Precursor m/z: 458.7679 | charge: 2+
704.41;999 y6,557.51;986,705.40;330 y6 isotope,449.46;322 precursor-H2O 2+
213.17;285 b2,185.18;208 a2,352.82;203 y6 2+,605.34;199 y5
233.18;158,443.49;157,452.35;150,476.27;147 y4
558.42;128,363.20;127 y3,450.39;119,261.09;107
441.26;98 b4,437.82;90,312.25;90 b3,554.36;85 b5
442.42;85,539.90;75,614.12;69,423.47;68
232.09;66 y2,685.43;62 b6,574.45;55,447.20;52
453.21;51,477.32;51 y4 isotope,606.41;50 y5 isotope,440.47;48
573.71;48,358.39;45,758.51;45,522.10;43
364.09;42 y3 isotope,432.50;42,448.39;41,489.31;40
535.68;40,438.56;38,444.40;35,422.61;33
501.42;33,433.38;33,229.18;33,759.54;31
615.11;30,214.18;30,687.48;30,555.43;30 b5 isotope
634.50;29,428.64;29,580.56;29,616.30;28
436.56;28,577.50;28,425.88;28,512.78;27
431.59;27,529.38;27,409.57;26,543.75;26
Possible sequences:
  LVVEIMGR | 99%
Molecular formula: C40H73N11O11S
Calculated monoisotopic mass: 915.5212 Da
Mass error: +0.1 ppm
Precursor neutral mass: 915.521 Da

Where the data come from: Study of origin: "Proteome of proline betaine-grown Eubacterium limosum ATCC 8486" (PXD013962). Sample species: Eubacterium limosum. The sample: strain: ATCC 8486; material: cells; medium: defined medium with 50 mM proline betaine; treatment: growth substrate proline betaine. Proteolysis was carried out with trypsin. The data come from Orbitrap Fusion. Expect fragment mass errors of up to 0.5 m/z.